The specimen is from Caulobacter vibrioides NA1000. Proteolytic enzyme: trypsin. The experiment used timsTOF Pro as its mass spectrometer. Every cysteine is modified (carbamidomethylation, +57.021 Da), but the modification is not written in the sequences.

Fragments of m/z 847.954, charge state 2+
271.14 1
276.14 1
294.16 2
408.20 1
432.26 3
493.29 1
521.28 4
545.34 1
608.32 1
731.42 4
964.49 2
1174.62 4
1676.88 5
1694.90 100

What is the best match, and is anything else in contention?
1. HGVNISQLDWIGSIR 0.99

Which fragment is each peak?
b3-H2O 276.14 | b3 294.16 | b4 408.20 | y4 432.26 | a5 493.29 | b5 521.28 | y5 545.34 | b6 608.32 | y6 731.42 | b9 964.49 | y10 1174.62 | p 1694.90

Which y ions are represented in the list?
y4, y5, y6 and y10.